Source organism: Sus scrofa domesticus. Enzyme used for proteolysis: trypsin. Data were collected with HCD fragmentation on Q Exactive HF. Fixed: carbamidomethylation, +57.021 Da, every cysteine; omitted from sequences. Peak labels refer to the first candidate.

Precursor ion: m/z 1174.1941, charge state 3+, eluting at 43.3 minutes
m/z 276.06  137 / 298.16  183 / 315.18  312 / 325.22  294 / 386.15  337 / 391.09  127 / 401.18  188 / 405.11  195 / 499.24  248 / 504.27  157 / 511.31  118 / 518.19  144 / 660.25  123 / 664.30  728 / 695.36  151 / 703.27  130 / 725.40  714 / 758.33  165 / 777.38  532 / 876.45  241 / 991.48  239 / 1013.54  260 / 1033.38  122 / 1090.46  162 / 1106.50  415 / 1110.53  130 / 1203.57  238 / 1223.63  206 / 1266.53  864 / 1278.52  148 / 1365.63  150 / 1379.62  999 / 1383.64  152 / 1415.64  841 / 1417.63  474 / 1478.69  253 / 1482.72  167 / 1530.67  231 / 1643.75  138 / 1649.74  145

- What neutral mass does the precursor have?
  Using (m/z − 1.00728) × 3, the mass is 3519.560 Da.

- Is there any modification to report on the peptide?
  The answer is no.

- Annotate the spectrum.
  504.27 -> y4+, 664.30 -> y5+ +C, 777.38 -> y6+ +I, 876.45 -> y7+ +V, 991.48 -> y8+ +D, 1106.50 -> y9+ +D, 1266.53 -> y10+ +C, 1379.62 -> y11+ +L, 1478.69 -> y12+ +V, 1649.74 -> y14+ +GN, 401.18 -> b3+ +DVW, 725.40 -> b6+ +KPV, 1110.53 -> b9+ +PCQ, 1223.63 -> b10+ +I, 1482.72 -> b12+ +CV, 1365.63 -> b11-H2O+, 276.06 -> CD internal, 315.18 -> WK internal, 325.22 -> KPV internal, 386.15 -> PCQ internal, 391.09 -> CDD internal, 405.11 -> CDE internal, 499.24 -> PCQI internal, 518.19 -> ICDE internal, 695.36 -> PVPCQI internal, 758.33 -> PCQICV internal

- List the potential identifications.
  DVWKPVPCQICVCDNGNVLCDDVICDEIK - confident